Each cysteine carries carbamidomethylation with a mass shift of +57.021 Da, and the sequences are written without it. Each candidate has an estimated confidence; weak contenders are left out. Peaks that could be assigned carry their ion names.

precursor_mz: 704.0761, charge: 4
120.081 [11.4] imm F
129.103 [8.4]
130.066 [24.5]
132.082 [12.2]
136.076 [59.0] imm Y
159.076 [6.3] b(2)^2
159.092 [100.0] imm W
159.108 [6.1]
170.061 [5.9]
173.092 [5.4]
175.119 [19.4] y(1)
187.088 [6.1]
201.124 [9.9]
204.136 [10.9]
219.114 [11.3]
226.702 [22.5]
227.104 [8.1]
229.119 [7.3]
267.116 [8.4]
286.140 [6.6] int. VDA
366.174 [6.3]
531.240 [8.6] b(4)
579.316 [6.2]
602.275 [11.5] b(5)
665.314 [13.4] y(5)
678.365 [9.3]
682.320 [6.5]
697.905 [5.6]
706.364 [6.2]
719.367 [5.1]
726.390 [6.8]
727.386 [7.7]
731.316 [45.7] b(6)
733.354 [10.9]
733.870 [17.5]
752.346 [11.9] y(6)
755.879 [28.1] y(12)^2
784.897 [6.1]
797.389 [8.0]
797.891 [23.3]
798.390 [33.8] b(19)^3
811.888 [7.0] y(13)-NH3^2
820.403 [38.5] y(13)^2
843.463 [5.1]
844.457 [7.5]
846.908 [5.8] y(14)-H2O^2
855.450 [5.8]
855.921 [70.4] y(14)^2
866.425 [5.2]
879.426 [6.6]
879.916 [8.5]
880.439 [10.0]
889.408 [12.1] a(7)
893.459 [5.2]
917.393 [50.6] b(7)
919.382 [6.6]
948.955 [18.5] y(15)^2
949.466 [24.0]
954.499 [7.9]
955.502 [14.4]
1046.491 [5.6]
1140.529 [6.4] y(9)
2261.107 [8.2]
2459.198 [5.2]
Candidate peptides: {"CRVDAEWWAETLRPYQSPFMDR": 0.99}
Molecular formula: C125H181N35O36S2 | Mass error: -3.4 ppm | Backbone bonds with an ion: 13 of 21 | From protein: DNA repair protein complementing XP-C cells (XPC, Q01831) | Residues: 596-617 | Precursor neutral mass: 2812.275 Da

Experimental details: Sample from Homo sapiens. Conditions of this sample: strain: HEK293T; material: nuclear extract; extract: pull-down with biotinylated G4-containing core promoter DNA; treatment: vehicle (DMSO). Proteins were cut into peptides with trypsin. MS/MS on Orbitrap Exploris 480, fragmentation by HCD.